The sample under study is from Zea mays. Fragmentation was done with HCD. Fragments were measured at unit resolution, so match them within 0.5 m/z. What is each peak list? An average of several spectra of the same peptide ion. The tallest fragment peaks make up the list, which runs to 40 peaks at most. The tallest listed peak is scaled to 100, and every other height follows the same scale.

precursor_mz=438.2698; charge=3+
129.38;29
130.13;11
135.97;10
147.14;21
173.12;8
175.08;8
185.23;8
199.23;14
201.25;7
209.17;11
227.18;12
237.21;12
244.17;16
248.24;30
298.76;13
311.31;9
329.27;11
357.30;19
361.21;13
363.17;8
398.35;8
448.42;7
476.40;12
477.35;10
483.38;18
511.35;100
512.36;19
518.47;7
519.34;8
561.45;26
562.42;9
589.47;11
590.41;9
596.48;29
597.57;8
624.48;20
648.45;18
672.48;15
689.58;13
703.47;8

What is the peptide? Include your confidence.
SRIPGIQSLITK (confidence 99%)

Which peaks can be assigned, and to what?
y1 147.14
b2-NH3 227.18
b2 244.17
y2 248.24
a3 329.27
b3 357.30
y3 361.21
a5 483.38
b5 511.35
b5 13C 512.36
y5 561.45
y5 13C 562.42
b6 624.48
y6-NH3 672.48
y6 689.58

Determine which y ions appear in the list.
y1, y2, y3, y5 and y6.

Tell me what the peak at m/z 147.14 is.
The signal at m/z 147.14 corresponds to y1, namely the last residue (K), charge 1+.